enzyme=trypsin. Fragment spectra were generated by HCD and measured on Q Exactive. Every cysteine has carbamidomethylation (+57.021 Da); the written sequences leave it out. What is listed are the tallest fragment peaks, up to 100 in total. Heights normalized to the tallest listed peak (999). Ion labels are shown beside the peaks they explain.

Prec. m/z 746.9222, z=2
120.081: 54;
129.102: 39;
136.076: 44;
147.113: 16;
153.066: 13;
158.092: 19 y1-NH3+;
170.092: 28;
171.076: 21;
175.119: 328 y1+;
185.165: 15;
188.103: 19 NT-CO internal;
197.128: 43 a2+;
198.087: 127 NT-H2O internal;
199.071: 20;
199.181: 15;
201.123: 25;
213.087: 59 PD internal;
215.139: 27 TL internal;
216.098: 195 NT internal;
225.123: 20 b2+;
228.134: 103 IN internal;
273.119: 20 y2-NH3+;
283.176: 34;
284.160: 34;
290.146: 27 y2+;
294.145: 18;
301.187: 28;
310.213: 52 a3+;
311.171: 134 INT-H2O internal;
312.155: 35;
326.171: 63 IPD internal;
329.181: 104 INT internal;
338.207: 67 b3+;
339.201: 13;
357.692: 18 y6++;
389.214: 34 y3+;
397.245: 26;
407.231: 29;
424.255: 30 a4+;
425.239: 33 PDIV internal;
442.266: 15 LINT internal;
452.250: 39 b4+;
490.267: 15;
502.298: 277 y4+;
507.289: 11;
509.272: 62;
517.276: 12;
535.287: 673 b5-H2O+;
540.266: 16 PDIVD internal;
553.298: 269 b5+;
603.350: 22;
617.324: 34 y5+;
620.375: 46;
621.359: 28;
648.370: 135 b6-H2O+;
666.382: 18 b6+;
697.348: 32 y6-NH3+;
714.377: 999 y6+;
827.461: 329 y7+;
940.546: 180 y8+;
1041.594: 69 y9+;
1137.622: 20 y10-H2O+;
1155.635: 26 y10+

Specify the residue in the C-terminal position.
Arginine [R].

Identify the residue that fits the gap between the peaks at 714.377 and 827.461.
The spacing comes out at 113.084. That corresponds to leucine or isoleucine (L/I), residue mass 113.084.

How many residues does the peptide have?
The peptide has 13 residues.

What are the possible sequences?
[Gln->pyro-Glu]-QLINTLIPDIVDR (99%)

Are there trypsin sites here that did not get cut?
No.

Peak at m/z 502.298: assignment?
The peak at m/z 502.298 comes from y4+, that is, the last 4 residues (IVDR), charge 1+.

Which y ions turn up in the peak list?
y1, y2, y3, y4, y5, y6, y7, y8, y9 and y10.